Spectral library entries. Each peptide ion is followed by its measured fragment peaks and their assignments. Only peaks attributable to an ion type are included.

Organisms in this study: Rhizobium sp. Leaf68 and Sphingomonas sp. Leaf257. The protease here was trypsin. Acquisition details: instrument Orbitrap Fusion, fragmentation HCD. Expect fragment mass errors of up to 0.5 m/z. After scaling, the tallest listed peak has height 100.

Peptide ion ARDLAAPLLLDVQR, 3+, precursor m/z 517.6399
175.13 12 y1
211.15 11 b2-NH3
299.80 5 b6²⁺
303.24 6 y2
348.20 34 b7²⁺
402.30 42 y3
404.68 5 b8²⁺
456.32 4 b4
477.49 10 y8²⁺
527.34 19 b5
570.41 20 a6
598.38 100 b6
599.38 14 b6 M+1
613.41 4 y5-NH3
630.44 83 y5
631.36 13 y5 M+1
743.51 54 y6
744.45 11 y6 M+1
780.51 23 a8
808.50 67 b8
809.46 15 b8 M+1
856.54 14 y7
921.60 19 b9
922.60 5 b9 M+1
953.59 4 y8
Estimated confidence: high, 99%

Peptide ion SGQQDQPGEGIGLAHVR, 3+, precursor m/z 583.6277
145.04 14 b2
175.12 16 y1
273.09 17 b3
326.78 20 y6²⁺
401.20 9 b4
411.40 19 y3
482.31 37 y4
516.30 16 b5
544.40 15 y11-H2O²⁺
553.31 100 y11²⁺
595.37 16 y5
608.50 29 y12-H2O²⁺
644.25 12 b6
652.44 95 y6
653.36 14 y6 M+1
739.06 9 y14²⁺
765.51 11 y7
822.55 32 y8
1105.65 14 y11
Estimated confidence: high, 99%